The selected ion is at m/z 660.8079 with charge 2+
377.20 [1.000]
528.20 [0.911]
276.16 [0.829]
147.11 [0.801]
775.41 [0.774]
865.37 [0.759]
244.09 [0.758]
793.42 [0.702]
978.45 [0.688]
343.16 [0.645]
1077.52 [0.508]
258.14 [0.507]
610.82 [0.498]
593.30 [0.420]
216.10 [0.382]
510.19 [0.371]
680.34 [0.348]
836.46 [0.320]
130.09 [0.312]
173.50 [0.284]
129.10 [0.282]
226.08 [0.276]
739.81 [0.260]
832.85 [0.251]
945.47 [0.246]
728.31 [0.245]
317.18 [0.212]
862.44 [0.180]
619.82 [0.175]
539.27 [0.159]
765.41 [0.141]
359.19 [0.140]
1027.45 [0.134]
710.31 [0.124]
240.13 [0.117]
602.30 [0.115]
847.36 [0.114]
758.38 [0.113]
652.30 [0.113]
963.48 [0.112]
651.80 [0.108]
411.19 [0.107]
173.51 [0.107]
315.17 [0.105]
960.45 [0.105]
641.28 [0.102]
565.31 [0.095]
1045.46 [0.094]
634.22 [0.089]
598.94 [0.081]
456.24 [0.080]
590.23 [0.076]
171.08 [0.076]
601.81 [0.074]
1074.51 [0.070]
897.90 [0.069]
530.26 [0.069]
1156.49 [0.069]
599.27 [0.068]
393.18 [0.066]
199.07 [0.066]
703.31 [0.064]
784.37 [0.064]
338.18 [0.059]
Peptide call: NEVLHSIC(+47.98)TEK
Confidence: strong
Also possible: none close
Modified residues: trioxidation on C8 | Formula: C53H89N15O22S | Theoretical neutral mass: 1319.6027 Da | Mass error: -1.1 ppm | Share of listed intensity explained: 76% | Bond coverage: 9 of 10 | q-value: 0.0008 | Precursor neutral mass: 1319.601 Da
Peak annotations: 147.11 = y1+, 276.16 = y2+, 377.20 = y3+, 528.20 = y4+, 641.28 = y5+, 728.31 = y6+, 865.37 = y7+, 978.45 = y8+, 1077.52 = y9+, 539.27 = y9++, 244.09 = b2+, 343.16 = b3+, 456.24 = b4+, 593.30 = b5+, 680.34 = b6+, 793.42 = b7+, 1045.46 = b9+, 129.10 = y1-H2O+, 130.09 = y1-NH3+, 258.14 = y2-H2O+, 359.19 = y3-H2O+, 510.19 = y4-H2O+, 710.31 = y6-H2O+, 847.36 = y7-H2O+, 960.45 = y8-H2O+, 530.26 = y9-H2O++, 226.08 = b2-H2O+, 775.41 = b7-H2O+, 1027.45 = b9-H2O+, 1156.49 = b10-H2O+, 216.10 = a2+, 315.17 = a3+, 565.31 = a5+, 651.80 = prec-H2O++, 338.18 = int LHS, 652.30 = prec-H2O++ isotope

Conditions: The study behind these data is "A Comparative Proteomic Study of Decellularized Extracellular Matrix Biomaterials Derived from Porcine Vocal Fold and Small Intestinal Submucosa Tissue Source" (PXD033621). This sample is of Sus scrofa origin. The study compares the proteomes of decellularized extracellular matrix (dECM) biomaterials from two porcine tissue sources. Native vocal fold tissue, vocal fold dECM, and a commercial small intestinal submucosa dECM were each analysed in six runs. The sample: material: small intestinal submucosa; treatment: decellularized (commercial). The peptides result from digestion with trypsin. The mass spectrometer was Orbitrap Fusion.